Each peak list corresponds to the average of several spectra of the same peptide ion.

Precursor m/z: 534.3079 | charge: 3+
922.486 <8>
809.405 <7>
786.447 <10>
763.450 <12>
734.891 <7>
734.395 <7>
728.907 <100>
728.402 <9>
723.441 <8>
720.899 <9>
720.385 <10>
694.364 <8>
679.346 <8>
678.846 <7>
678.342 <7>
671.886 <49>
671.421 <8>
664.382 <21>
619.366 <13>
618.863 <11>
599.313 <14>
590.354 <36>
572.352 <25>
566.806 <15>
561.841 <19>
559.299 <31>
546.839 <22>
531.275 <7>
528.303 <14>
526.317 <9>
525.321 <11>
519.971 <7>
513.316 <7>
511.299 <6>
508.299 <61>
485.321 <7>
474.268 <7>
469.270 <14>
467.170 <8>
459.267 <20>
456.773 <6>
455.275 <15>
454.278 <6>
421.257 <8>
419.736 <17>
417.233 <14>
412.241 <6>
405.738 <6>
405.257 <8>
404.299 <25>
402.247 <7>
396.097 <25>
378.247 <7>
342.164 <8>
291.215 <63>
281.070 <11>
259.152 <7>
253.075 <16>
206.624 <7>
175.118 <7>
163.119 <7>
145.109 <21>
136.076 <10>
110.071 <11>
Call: [iTRAQ4plex]-NYSGK[iTRAQ4plex]VEMLK[iTRAQ4plex]
Assignment confidence: 99%
PTMs: an iTRAQ 4-plex tag on the N-terminus, an iTRAQ 4-plex tag on K5 and an iTRAQ 4-plex tag on K10
Theoretical neutral mass: 1599.9020 Da
Residues whose order the peaks leave open: G4-K5, E7-M8
Peak labels: imm(Y) (136.076), whole tag (145.109), b1 (259.152), y1 (291.215), y2 (404.299), b5^2 (419.736), b6^2 (469.270), p-H2O^3 (528.303), y7^2 (546.839), y8^2 (590.354), b8^2 (599.313), y4 (664.382), y9^2 (671.886), y5 (763.450)

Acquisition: This sample is of Plasmodium falciparum origin. Fragmentation type: HCD.